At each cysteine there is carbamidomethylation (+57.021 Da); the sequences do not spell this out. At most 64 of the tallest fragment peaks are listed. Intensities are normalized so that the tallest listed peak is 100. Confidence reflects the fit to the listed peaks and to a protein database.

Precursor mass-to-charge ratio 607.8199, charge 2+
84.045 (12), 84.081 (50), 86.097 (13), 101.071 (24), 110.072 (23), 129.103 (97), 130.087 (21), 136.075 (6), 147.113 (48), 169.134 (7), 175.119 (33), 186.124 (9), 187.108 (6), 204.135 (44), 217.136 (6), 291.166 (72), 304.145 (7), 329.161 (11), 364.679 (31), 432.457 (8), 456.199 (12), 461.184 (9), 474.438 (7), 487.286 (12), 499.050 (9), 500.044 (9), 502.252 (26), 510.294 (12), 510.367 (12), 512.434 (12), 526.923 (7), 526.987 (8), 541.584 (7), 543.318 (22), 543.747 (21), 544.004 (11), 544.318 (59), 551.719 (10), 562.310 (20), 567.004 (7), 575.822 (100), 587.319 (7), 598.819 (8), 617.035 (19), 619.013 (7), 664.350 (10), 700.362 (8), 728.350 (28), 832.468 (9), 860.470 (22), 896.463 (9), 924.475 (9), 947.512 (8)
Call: M[Oxidation]RPQQAPVSGK
Probability: 0.99
Lower-ranked matches: none
Modified residues: oxidation on M1
Chemical formula: C50H87N17O16S
Monoisotopic mass: 1213.6237 Da
Bonds covered: 6 of 10
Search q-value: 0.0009
Source protein: Golgin subfamily A member 7 (Golga7, Q91W53)
Protein positions: 1-11
Species: Mus musculus
Peak assignments: [(84.045, "imm Q-17"), (84.081, "imm K-17"), (101.071, "imm Q"), (129.103, "y1-18"), (130.087, "y1-17"), (147.113, "y1"), (186.124, "y2-18"), (187.108, "y2-17"), (204.135, "y2"), (291.166, "y3"), (304.145, "b2"), (329.161, "b5^2"), (364.679, "b6^2"), (487.286, "y5"), (575.822, "parent-64^2"), (598.819, "parent-18^2"), (664.350, "b6-64"), (728.350, "b6"), (860.470, "b8-64"), (924.475, "b8"), (947.512, "b9-64")]

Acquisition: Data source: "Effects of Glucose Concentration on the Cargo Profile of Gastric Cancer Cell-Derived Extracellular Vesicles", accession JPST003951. The sample derives from Mus musculus. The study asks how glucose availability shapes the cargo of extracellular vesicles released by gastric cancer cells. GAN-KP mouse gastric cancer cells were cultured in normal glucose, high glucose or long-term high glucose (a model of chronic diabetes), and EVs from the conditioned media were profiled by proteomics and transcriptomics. Sample conditions: strain: GAN-KP gastric cancer cells; material: extracellular vesicles from conditioned medium. Proteins were cut into peptides with trypsin. Acquisition was done on Q Exactive.